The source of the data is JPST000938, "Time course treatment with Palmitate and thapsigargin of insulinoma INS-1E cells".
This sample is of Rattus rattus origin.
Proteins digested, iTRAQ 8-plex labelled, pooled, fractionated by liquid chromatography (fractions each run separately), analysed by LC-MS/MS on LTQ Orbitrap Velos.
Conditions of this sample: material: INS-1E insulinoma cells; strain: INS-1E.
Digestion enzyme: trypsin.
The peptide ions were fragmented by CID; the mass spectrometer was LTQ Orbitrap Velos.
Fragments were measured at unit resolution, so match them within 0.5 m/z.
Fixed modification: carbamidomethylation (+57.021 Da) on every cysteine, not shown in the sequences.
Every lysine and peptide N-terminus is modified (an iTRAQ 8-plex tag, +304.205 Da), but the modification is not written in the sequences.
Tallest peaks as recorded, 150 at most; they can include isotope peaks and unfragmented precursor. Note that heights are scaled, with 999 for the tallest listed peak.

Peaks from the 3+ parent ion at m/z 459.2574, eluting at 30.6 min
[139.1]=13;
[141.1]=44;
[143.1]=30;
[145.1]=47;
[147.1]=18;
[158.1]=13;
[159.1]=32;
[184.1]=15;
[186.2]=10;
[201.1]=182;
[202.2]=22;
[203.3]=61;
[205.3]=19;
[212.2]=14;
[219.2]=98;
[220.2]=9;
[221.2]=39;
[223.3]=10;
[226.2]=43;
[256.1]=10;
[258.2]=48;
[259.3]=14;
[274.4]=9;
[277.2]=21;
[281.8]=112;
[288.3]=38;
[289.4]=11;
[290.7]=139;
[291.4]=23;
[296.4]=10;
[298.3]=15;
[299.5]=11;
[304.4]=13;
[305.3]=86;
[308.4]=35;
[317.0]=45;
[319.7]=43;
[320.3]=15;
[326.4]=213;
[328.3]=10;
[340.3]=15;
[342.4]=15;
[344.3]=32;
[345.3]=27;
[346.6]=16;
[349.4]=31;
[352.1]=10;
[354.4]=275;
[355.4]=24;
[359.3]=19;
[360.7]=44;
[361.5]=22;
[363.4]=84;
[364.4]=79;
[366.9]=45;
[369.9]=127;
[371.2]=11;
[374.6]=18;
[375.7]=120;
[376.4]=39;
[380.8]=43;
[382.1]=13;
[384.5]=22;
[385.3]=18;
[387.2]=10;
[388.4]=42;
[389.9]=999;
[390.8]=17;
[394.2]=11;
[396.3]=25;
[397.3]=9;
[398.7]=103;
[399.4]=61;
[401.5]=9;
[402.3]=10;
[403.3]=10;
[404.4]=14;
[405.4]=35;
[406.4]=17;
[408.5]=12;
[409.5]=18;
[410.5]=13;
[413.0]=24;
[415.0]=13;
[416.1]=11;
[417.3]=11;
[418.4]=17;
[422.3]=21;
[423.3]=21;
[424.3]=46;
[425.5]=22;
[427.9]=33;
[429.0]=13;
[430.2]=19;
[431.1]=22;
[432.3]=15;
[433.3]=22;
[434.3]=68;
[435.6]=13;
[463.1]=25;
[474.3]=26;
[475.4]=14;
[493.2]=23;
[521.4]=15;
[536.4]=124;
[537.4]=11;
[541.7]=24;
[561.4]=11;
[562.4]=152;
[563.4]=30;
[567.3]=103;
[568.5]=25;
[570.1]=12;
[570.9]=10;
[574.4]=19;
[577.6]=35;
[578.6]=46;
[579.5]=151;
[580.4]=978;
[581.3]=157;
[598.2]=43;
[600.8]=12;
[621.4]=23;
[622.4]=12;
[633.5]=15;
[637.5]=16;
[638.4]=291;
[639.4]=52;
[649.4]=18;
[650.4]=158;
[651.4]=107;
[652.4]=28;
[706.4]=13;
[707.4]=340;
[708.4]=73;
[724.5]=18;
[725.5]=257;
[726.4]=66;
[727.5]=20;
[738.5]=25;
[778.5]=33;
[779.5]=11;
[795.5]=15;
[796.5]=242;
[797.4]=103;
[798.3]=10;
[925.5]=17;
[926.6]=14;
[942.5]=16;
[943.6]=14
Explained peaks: 580.4 -> y2 | 290.7 -> y2(2+) | 651.4 -> y3 | 326.4 -> y3(2+) | 738.5 -> y4 | 369.9 -> y4(2+) | 405.4 -> y5(2+) | 567.3 -> b2 | 638.4 -> b3 | 725.5 -> b4 | 363.4 -> b4(2+) | 796.5 -> b5 | 398.7 -> b5(2+) | 433.3 -> y1-H2O | 434.3 -> y1-NH3 | 562.4 -> y2-H2O | 707.4 -> b4-H2O | 354.4 -> b4-H2O(2+) | 389.9 -> b5-H2O(2+) | 424.3 -> a1 | 568.5 -> b2+i | 581.3 -> y2+i | 639.4 -> b3+i | 652.4 -> y3+i | 708.4 -> b4-H2O+i | 726.4 -> b4+i | 797.4 -> b5+i
Leading candidate: FDASAEK (confidence 0.90)
Molecular formula: C47[13C]14H98N14[15N]2O19; Monoisotopic mass: 1374.7605 Da; Matched intensity: 59%; Bond coverage: 4 of 6; Order taken from the database: F1-D2, E6-K7